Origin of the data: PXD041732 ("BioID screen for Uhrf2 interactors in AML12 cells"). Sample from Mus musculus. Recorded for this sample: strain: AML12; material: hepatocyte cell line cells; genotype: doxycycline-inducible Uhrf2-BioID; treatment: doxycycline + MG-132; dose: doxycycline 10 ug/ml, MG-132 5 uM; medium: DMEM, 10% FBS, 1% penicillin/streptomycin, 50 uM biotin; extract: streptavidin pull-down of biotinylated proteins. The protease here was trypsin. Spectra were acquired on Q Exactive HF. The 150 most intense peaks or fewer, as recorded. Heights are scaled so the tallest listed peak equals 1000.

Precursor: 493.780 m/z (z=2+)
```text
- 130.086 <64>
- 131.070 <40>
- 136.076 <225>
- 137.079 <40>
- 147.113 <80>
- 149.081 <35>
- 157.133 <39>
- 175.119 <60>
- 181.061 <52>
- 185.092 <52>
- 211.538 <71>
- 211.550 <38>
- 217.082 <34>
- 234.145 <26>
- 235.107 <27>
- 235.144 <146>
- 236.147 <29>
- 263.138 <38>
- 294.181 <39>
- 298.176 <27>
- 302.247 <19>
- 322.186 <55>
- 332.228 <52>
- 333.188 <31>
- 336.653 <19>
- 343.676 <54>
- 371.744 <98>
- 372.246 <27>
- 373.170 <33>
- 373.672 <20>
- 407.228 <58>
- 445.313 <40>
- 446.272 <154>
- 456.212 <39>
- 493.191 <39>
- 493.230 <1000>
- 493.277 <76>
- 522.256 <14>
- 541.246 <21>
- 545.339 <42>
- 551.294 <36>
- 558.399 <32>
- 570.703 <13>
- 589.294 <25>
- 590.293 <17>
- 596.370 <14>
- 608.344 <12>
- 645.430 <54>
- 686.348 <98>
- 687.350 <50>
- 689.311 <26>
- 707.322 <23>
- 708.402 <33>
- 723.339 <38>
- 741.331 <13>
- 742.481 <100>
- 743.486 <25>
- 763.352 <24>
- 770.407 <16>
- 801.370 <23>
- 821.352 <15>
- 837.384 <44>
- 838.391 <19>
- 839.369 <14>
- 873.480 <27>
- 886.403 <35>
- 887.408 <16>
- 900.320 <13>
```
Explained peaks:
147.113 y1 +K
332.228 y3 +GK
445.313 y4 +L
558.399 y5 +I
645.430 y6 +S
742.481 y7 +P
371.744 y7++
130.086 y1-NH3
217.082 a2
298.176 int. PSI
372.246 y7++ isotope
743.486 y7 isotope
Candidates:
1. EDPSILGKK (prob. 99%)
Molecular formula: C43H75N11O15
Theoretical neutral mass: 985.5444 Da
Matched intensity: 16%
Bond coverage: 6 of 8
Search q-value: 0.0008
Protein match: Proliferation marker protein Ki-67 (Mki67, E9PVX6)
Location: 1382-1390
Protein's organism: Mus musculus
Measured neutral mass: 985.545 Da
Stretches of unproven order: E1-D2, G7-K8